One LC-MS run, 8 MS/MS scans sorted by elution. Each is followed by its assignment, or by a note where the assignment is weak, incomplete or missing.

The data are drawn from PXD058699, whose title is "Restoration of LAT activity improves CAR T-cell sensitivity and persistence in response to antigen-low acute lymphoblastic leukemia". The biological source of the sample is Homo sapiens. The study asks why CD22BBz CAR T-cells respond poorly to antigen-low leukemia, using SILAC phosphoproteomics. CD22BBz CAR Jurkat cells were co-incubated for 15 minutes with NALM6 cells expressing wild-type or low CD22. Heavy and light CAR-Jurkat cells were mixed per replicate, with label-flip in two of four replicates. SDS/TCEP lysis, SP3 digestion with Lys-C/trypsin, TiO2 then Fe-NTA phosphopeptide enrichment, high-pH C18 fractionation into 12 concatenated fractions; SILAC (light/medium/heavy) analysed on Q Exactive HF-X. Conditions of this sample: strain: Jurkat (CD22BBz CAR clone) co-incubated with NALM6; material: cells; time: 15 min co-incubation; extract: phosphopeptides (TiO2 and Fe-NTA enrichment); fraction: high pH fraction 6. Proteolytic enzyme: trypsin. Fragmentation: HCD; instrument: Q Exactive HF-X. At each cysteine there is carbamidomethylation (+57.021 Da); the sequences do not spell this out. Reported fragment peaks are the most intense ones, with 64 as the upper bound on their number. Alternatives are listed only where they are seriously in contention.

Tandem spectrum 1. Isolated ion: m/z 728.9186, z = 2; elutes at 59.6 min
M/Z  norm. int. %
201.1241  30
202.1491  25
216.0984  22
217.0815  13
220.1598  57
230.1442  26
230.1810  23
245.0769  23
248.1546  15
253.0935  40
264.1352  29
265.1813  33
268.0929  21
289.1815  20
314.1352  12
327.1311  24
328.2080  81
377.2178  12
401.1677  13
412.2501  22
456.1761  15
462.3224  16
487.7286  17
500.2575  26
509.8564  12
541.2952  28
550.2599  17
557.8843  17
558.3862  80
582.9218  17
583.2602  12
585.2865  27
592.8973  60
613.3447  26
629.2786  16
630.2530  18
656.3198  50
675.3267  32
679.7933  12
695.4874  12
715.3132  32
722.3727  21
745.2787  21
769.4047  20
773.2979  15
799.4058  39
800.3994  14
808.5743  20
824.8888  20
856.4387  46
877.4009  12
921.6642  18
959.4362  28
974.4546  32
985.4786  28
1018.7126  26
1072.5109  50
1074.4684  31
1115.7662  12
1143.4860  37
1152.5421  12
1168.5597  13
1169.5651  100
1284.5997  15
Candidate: SSS(+79.97)PPILTK(+4.03)PTLK(+4.03) (confidence 75%) / S(+79.97)SSPPILTK(+4.03)PTLK(+4.03) (confidence 5%)
Assignments for the leading candidate: 558.39 -> y10²⁺, 592.90 -> y11-H3PO4²⁺, 1018.71 -> y9, 808.57 -> y7, 921.66 -> y8, 462.32 -> y4, 1115.77 -> y10, 695.49 -> y6, 509.86 -> y9²⁺

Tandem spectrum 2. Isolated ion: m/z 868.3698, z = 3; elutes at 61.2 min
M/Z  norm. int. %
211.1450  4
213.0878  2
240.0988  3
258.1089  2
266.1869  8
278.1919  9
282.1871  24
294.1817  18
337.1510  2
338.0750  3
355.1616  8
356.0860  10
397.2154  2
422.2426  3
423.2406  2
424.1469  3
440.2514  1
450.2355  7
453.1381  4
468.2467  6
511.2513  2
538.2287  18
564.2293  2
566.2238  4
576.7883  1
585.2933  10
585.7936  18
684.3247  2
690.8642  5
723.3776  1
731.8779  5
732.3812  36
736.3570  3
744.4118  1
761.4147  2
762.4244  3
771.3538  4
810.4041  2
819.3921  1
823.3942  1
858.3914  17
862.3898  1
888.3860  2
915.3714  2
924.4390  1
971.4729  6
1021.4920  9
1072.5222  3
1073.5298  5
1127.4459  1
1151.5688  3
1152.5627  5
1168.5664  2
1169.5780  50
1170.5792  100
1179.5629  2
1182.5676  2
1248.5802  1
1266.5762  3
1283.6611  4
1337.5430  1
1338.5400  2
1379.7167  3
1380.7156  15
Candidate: S(+79.97)R(+6.02)SLSNSNPDIS(+79.97)GTPTSPDDEVR(+6.02) (confidence 25%) / SR(+6.02)SLS(+79.97)NSNPDIS(+79.97)GTPTSPDDEVR(+6.02) (confidence 5%) / S(+79.97)R(+6.02)SLSNSNPDISGT(+79.97)PTSPDDEVR(+6.02) (confidence 5%) / SR(+6.02)S(+79.97)LSNSNPDIS(+79.97)GTPTSPDDEVR(+6.02) (confidence 5%)
Assignments for the leading candidate: 1169.58 -> y22-H3PO4²⁺, 1021.49 -> y9, 736.36 -> y6, 564.23 -> b10-NH3²⁺, 915.37 -> b8-NH3, 511.25 -> y9²⁺, 1179.56 -> y11, 823.39 -> y7, 924.44 -> y8, 1248.58 -> y12-H3PO4, 1127.45 -> b10-NH3

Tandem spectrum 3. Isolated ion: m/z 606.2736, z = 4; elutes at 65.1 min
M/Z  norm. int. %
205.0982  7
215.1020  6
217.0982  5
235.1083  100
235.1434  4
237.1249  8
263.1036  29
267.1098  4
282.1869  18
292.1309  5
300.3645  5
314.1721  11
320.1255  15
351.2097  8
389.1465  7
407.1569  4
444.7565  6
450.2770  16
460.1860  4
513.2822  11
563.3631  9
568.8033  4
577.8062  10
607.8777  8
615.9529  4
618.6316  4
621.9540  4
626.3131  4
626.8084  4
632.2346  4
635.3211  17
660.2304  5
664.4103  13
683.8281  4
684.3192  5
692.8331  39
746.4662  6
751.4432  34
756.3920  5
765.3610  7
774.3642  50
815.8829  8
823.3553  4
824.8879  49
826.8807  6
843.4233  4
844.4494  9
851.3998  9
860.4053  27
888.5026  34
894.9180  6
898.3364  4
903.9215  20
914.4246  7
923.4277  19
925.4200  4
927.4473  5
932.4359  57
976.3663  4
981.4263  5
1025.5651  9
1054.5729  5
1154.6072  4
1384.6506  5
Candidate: VVDFGSATYDDEHHSTLVS(+79.97)TR(+6.02) (confidence 95%) / VVDFGSATYDDEHHSTLVST(+79.97)R(+6.02) (confidence 5%)
Formula: C94[13C]6H151N28O40P; Order not fixed by the main ion series: V1-D3, G5-T8, Y9-S19, T20-R21
Assignments for the leading candidate: 235.11 -> int. DF-CO, 932.44 -> y17-H3PO4²⁺, 774.36 -> y13-H3PO4²⁺, 824.89 -> y14-H3PO4²⁺, 692.83 -> y12-H3PO4²⁺, 751.44 -> y7-H3PO4, 888.50 -> y8-H3PO4, 263.10 -> int. DF, 860.41 -> y15-H3PO4²⁺, 903.92 -> y16-H3PO4²⁺, 282.19 -> y2, 635.32 -> y11-H3PO4²⁺, 450.28 -> y4-H3PO4, 320.13 -> int. DFG, 664.41 -> y6-H3PO4, 314.17 -> b3, 513.28 -> y9-H3PO4²⁺, 577.81 -> y10-H3PO4²⁺, 563.36 -> y5-H3PO4, 1025.57 -> y9-H3PO4, 351.21 -> y3-H3PO4, 205.10 -> int. FG, 215.10 -> int. VD, 444.76 -> y8-H3PO4²⁺, 292.13 -> int. FGS, 1384.65 -> y12-H3PO4, 981.43 -> y17²⁺, 823.36 -> y13²⁺, 407.16 -> int. DFGS, 267.11 -> int. EH, 1154.61 -> y10-H3PO4

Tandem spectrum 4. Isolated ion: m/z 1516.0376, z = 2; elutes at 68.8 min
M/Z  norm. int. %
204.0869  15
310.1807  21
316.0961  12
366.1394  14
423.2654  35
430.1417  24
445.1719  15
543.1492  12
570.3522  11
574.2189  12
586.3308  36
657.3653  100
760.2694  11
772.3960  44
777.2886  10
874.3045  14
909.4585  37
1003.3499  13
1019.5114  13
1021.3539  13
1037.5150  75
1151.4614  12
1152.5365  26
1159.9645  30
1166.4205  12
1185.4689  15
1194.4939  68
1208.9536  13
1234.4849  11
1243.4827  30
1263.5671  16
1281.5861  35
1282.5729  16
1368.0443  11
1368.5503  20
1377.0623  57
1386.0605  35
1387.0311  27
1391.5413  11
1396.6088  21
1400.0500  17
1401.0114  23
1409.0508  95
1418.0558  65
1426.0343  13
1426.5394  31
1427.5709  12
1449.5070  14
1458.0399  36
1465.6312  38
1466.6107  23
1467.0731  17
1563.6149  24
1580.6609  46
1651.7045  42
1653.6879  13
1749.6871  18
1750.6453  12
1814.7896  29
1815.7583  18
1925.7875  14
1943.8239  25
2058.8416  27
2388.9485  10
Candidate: EGM(+15.99)NPS(+79.97)YDEYADS(+79.97)DEDQHDAYLER(+6.02) (confidence 99%)
Formula: C112[13C]6H167N31O57P2S; Order not fixed by the main ion series: E1-Y10, A11-D12, E23-R24
Assignments: 657.37 -> y5, 1037.52 -> y8, 1580.66 -> y13-H3PO4, 772.40 -> y6, 1651.70 -> y14-H3PO4, 1465.63 -> y12-H3PO4, 909.46 -> y7, 586.33 -> y4, 423.27 -> y3, 1281.59 -> y10, 1243.48 -> y20-H3PO4²⁺, 1814.79 -> y15-H3PO4, 2058.84 -> y17-H3PO4, 1152.54 -> y9, 1943.82 -> y16-H3PO4, 1563.61 -> y12, 430.14 -> b4-H2O, 310.18 -> y2, 1396.61 -> y11, 1749.69 -> y14, 1467.07 -> prec-H3PO4²⁺, 1263.57 -> y10-H2O, 1021.35 -> b9-H3PO4, 1019.51 -> y8-H2O, 316.10 -> b3-H2O, 543.15 -> int. PS(+79.97)YD, 777.29 -> b7-H3PO4

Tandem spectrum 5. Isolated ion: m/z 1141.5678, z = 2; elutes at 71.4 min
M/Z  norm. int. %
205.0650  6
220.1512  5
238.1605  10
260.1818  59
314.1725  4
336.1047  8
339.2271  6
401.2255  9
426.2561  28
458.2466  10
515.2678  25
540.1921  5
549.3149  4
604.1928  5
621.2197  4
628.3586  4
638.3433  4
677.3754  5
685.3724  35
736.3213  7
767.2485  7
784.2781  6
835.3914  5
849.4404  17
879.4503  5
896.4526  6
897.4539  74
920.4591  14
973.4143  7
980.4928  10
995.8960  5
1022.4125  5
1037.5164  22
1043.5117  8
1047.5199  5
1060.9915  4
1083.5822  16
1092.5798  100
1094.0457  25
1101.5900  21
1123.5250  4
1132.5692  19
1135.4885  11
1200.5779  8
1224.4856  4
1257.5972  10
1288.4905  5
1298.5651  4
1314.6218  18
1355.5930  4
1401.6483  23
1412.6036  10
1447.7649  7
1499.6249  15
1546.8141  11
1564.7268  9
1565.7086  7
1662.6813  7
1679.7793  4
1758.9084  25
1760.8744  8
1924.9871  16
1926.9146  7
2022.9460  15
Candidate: R(+6.02)PPS(+79.97)PDVIVLSDNEQPSSPR(+6.02) (confidence 75%) / PR(+6.02)PS(+79.97)PDVIVLSDNEQPSSPR(+6.02) (confidence 10%)
Assignments for the leading candidate: 1092.58 -> prec-H3PO4²⁺, 260.18 -> b2, 426.26 -> b4-H3PO4, 1758.91 -> y16, 1132.57 -> prec-H2O²⁺, 1924.99 -> y18-H3PO4, 2022.95 -> y18, 920.46 -> y8, 1546.81 -> y14, 736.32 -> b6, 1447.76 -> y13, 339.23 -> b3-H2O, 835.39 -> b7, 677.38 -> y6, 1047.52 -> b9, 549.31 -> y5, 638.34 -> b6-H3PO4

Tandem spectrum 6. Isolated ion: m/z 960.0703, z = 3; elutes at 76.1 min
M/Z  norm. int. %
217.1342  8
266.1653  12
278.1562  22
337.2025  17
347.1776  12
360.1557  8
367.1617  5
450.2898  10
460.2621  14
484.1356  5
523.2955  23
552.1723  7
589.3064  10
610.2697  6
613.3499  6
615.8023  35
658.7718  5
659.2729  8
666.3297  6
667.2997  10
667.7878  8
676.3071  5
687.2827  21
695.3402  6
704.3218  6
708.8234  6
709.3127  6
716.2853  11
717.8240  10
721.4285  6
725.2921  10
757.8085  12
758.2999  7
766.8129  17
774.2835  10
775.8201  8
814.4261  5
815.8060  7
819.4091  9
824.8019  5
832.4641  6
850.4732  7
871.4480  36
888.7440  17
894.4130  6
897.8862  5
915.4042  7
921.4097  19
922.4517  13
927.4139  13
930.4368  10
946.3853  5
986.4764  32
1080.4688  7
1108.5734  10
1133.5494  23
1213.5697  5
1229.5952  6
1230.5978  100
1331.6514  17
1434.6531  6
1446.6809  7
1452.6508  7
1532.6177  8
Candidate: R(+6.02)DS(+79.97)LEK(+4.03)ES(+79.97)SDDDTPFDGSNYLADK(+4.03) (confidence 55%) / R(+6.02)DS(+79.97)LEK(+4.03)ESS(+79.97)DDDTPFDGSNYLADK(+4.03) (confidence 40%)
Assignments for the leading candidate: 1230.60 -> y11, 871.45 -> y8, 615.80 -> y11²⁺, 986.48 -> y9, 1133.55 -> y10, 278.16 -> b2, 687.28 -> b5, 337.20 -> y3, 1331.65 -> y12, 460.26 -> b4-H3PO4, 927.41 -> prec-H3PO4³⁺, 347.18 -> b3-H3PO4, 266.17 -> y2, 450.29 -> y4, 589.31 -> b5-H3PO4, 725.29 -> b12-H3PO4²⁺, 774.28 -> b12²⁺, 930.44 -> b7-H2O, 819.41 -> b6, 360.16 -> int. PFD, 775.82 -> b13-H3PO4²⁺, 217.13 -> y4-NH3²⁺, 667.79 -> b11-H3PO4²⁺, 850.47 -> b7-H3PO4, 815.81 -> b13-H2O²⁺, 1446.68 -> y13, 613.35 -> y5, 721.43 -> b6-H3PO4, 666.33 -> y12²⁺, 610.27 -> b10-H3PO4²⁺, 814.43 -> y7, 824.80 -> b13²⁺, 897.89 -> b15-H3PO4²⁺, 1213.57 -> y11-NH3

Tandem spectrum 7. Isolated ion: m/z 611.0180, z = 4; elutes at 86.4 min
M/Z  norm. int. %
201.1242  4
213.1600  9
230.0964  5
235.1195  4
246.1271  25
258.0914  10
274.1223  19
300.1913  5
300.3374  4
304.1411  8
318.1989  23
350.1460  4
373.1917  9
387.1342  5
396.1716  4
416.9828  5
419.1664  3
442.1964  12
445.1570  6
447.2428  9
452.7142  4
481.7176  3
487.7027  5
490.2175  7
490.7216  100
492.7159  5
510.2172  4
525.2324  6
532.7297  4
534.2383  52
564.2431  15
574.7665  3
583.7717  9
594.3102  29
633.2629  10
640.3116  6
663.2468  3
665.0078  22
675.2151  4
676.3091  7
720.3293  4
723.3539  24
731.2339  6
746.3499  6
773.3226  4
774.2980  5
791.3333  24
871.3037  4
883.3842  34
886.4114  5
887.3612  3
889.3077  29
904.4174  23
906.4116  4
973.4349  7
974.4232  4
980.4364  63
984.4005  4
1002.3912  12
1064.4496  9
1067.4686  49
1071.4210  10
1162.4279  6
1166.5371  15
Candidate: SAS(+79.97)PHDVDLCLVSPCEFEHR(+6.02) (confidence 80%) / S(+79.97)ASPHDVDLCLVSPCEFEHR(+6.02) (confidence 15%)
Assignments for the leading candidate: 490.72 -> y7²⁺, 980.44 -> y7, 534.24 -> y8²⁺, 1067.47 -> y8, 883.38 -> y6, 889.31 -> b8, 594.31 -> y4, 246.13 -> int. LC-CO, 791.33 -> b8-H3PO4, 723.35 -> y5, 904.42 -> b9-H3PO4, 318.20 -> y2, 274.12 -> int. LC, 564.24 -> int. PHDVD, 1166.54 -> y9, 442.20 -> y6²⁺, 1002.39 -> b9, 258.09 -> int. PC, 373.19 -> int. CLV, 447.24 -> y3, 583.77 -> y9²⁺, 213.16 -> int. LV, 1064.45 -> b10-H3PO4, 676.31 -> b7-H3PO4, 1162.43 -> b10, 525.23 -> y8-H2O²⁺, 445.16 -> b8²⁺, 640.31 -> y10²⁺, 387.13 -> int. PCE, 230.10 -> int. PC-CO, 300.19 -> int. LVS, 532.73 -> b10-H3PO4²⁺, 452.71 -> b9-H3PO4²⁺, 350.15 -> int. PHD, 235.12 -> int. PH, 720.33 -> y11²⁺, 396.17 -> b8-H3PO4²⁺, 675.22 -> b6, 871.30 -> b8-H2O, 481.72 -> y7-H2O²⁺, 574.77 -> y9-H2O²⁺, 663.25 -> int. PCEFE

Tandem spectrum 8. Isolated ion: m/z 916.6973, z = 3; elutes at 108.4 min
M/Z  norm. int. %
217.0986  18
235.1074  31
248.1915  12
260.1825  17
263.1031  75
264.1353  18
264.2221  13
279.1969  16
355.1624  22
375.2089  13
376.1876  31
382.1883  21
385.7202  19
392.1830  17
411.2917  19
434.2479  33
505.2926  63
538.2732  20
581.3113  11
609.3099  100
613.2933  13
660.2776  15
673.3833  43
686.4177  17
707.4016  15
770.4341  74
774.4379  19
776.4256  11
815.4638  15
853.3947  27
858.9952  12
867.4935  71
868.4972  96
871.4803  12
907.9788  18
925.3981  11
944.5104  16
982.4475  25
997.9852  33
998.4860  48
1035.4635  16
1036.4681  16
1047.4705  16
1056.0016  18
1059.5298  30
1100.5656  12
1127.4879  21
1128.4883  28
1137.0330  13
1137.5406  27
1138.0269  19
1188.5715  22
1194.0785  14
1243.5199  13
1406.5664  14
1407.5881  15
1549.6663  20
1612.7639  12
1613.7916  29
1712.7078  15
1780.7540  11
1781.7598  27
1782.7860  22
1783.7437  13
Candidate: R(+6.02)PDYAPM(+15.99)ES(+79.97)S(+79.97)DEEDEEFQFIK(+4.03) (confidence 99%)
Formula: C105[13C]6H158[2H]4N26O49P2S; Order not fixed by the main ion series: R1-P2, P6-M7, S9-E12, F17-Q18, I20-K21
Assignments: 609.31 -> b5, 1059.53 -> y8, 853.39 -> b7, 982.45 -> b8, 1188.57 -> y9, 538.27 -> b4, 411.29 -> y3, 686.42 -> y5, 260.18 -> b2, 944.51 -> y7, 815.46 -> y6, 375.21 -> b3, 264.22 -> y2, 581.31 -> a5